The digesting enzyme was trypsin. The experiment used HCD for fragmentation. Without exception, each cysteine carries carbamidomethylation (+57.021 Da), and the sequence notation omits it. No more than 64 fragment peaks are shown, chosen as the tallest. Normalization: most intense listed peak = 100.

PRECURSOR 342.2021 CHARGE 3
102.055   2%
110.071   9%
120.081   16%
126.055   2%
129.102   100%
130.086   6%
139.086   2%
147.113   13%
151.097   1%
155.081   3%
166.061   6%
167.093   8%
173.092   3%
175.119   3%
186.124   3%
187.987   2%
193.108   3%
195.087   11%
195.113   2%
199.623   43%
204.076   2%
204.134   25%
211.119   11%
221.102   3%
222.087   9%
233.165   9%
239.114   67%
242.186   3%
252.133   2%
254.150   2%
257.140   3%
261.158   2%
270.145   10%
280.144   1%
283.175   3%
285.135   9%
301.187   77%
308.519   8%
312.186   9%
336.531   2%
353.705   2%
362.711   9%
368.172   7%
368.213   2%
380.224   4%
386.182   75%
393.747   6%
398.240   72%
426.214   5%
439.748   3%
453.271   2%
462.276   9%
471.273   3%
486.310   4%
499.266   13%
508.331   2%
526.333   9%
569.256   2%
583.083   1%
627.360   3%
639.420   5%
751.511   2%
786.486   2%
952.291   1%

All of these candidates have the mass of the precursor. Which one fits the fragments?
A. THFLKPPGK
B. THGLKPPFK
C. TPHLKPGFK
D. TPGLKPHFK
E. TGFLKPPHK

A
Matched ions (b and y): 17 for A, 6 for B, 3 for C, 3 for D and 3 for E.

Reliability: 0.99
Peaks accounted for:
129.102	y1-H2O
301.187	y3
386.182	b3
398.240	y4
239.114	b2
199.623	y4²⁺
204.134	y2
120.081	imm. F
147.113	y1
499.266	b4
211.119	a2
110.071	imm. H
462.276	y8²⁺
526.333	y5
285.135	internal HF
362.711	b6²⁺
233.165	internal FL-CO
308.519	y8³⁺
368.172	b3-H2O
393.747	y7²⁺
130.086	y1-NH3
639.420	y6
486.310	internal FLKP
221.102	b2-H2O
471.273	a4
257.140	internal HF-CO
283.175	y3-H2O
627.360	b5
155.081	internal PG
242.186	internal LK
186.124	y2-H2O
439.748	b8²⁺
786.486	y7
261.158	internal FL
195.113	internal PP
353.705	b6-H2O²⁺
252.133	internal PPG
336.531	parent-NH3³⁺
151.097	y3²⁺